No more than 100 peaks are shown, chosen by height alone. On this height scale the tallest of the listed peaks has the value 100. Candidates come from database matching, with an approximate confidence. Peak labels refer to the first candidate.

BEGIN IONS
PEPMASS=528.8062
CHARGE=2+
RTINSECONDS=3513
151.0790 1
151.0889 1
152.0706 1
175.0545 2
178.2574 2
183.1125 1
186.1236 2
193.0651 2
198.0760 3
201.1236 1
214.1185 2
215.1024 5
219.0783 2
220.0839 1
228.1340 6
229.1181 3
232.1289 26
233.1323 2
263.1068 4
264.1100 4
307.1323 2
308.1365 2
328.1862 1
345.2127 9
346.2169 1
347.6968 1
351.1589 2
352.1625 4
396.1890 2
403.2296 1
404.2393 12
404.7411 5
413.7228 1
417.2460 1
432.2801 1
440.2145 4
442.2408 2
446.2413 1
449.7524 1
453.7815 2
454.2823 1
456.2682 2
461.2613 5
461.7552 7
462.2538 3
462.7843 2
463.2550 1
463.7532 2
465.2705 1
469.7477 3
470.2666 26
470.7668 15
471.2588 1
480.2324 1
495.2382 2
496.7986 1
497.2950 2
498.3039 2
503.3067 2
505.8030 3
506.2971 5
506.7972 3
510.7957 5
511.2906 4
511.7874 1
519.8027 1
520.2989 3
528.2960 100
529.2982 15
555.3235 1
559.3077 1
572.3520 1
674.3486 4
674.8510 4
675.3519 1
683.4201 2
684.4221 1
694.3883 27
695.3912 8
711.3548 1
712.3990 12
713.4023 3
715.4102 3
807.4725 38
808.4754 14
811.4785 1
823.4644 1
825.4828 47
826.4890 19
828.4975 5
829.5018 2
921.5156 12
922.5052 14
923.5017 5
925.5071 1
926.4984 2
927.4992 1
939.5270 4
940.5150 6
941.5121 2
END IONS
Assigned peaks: 201.12 is a2, 214.12 is y2-H2O, 215.10 is y2-NH3, 228.13 is internal IN, 229.12 is b2, 232.13 is y2, 233.13 is y2 13C, 328.19 is y3-NH3, 345.21 is y3, 346.22 is y3 13C, 347.70 is b6-H2O++, 404.24 is b7-H2O++, 404.74 is b7-H2O++ 13C, 461.26 is b8-H2O++, 461.76 is b8-NH3++, 462.25 is b8-NH3++ 13C, 470.27 is b8++, 470.77 is b8++ 13C, 498.30 is b4, 519.80 is parent-H2O++, 559.31 is y5, 694.39 is b6-H2O, 695.39 is b6-H2O 13C, 712.40 is b6, 713.40 is b6 13C, 715.41 is y6, 807.47 is b7-H2O, 808.48 is b7-H2O 13C, 825.48 is b7, 826.49 is b7 13C, 828.50 is y7, 829.50 is y7 13C, 921.52 is b8-H2O, 922.51 is b8-NH3, 923.50 is b8-NH3 13C, 939.53 is b8
Suggested sequence: EVIRDVINV
How sure: very high
Modifications: none | Molecular formula: C46H81N13O15 | Error: +0.3 ppm | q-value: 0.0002 | From protein: U11/U12 small nuclear ribonucleoprotein 48 kDa protein (SNRNP48, Q6IEG0) | Neutral mass: 1055.598 Da

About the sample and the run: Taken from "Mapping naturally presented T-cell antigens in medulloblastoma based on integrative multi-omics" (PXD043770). The sample was prepared from Homo sapiens. The samples were not digested with a protease. Acquisition: CID on Orbitrap Fusion Lumos.